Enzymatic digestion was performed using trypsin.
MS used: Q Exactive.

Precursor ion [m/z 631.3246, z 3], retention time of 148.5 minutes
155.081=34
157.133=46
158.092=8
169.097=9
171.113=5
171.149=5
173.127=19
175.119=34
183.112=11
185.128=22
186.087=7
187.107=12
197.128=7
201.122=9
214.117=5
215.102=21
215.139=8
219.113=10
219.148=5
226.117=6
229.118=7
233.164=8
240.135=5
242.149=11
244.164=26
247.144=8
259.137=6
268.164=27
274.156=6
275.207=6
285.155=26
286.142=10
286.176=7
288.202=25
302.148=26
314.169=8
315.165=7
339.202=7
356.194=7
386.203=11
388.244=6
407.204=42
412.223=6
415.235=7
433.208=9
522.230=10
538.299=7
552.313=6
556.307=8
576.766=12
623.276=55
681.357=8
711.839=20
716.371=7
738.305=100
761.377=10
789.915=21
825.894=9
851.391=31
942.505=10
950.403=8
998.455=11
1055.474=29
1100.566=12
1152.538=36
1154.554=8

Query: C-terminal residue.
R = arginine.

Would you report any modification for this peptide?
No reportable modification.

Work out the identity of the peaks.
y1 +R (175.119), y3 +MT (407.204), y4 +D (522.230), y5 +T (623.276), y6 +D (738.305), y7 +I (851.391), y8 +F (998.455), y9 +G (1055.474), y10 +P (1152.538), y10(2+) (576.766), b2 +AI (185.128), b3 +T (286.176), y1-NH3 (158.092), y2-NH3 (259.137), b3-H2O (268.164), b6-H2O (552.313), a2 (157.133), internal-PG (155.081), internal-AP (169.097), internal-AV (171.113), internal-TV-CO (173.127), internal-TV-H2O (183.112), internal-NA (186.087), internal-IT-H2O (197.128), internal-TV (201.122), internal-VN (214.117), internal-IT (215.139), internal-APG (226.117), internal-ID (229.118), internal-AVA (242.149), internal-VNA (285.155), internal-PGF (302.148), internal-TVN (315.165), internal-AVAP (339.202), internal-NAVA (356.194), internal-TVNA (386.203), internal-PGFI (415.235), internal-GFID (433.208)

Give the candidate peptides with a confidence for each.
AITVNAVAPGFIDTDMTR
Conf.: 0.99

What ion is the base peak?
m/z 738.305 is y6: the last 6 residues (DTDMTR), charge 1+.